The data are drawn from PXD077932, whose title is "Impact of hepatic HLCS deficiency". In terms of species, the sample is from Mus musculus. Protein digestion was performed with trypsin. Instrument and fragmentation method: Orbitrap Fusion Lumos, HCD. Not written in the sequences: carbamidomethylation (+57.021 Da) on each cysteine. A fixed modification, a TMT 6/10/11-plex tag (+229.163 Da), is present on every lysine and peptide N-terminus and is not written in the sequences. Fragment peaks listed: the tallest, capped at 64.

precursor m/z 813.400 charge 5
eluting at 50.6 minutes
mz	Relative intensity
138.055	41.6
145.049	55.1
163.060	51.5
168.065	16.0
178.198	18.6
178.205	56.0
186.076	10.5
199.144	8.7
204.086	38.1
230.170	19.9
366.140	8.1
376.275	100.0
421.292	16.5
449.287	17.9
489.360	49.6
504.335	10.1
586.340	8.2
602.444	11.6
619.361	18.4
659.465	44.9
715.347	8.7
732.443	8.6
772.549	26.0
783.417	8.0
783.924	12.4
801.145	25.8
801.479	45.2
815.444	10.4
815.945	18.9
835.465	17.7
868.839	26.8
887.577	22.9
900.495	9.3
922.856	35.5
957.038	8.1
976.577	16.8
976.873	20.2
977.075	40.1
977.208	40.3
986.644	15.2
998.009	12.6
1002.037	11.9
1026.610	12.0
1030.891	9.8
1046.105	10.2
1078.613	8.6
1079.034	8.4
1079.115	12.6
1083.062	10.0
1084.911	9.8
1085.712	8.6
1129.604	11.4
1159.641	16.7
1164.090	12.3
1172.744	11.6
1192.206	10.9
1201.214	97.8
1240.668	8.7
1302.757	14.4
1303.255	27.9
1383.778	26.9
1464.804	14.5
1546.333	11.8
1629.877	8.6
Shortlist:
* VVLHPN[Glycan:HexNAc2Hex9]HSVVDIGLIK | fairly high
PTMs: an N-glycan of composition HexNAc2Hex9 on N6
Chemical formula: C166[13C]8H290N26[15N]2O80
Share of listed intensity explained: 59%
Bond coverage: 9 of 15
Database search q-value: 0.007
Protein: Haptoglobin (Hp, Q61646)
Protein's organism: Mus musculus
Order not fixed by the main ion series: V1-H7
Fragment matches:
- 376.28: y1
- 489.36: y2
- 602.44: y3
- 659.47: y4
- 772.55: y5
- 887.58: y6
- 986.64: y7
- 1085.71: y8
- 1172.74: y9
- 1026.61: b7
- 138.06: oxonium HexNAc fragment
- 168.07: oxonium HexNAc-2H2O
- 186.08: oxonium HexNAc-H2O
- 204.09: oxonium HexNAc
- 366.14: oxonium HexHexNAc
- 801.15: Y1(3+)
- 868.84: Y2(3+)
- 922.86: Y3(3+)
- 976.87: Y4(3+)
- 1030.89: Y5(3+)
- 1201.21: Y1(2+)
- 1302.76: Y2(2+)
- 1383.78: Y3(2+)
- 1464.80: Y4(2+)
- 199.14: int VV
- 230.17: tag ion
- 801.48: Y1(3+)+i
- 977.21: Y4(3+)+i
- 1303.26: Y2(2+)+i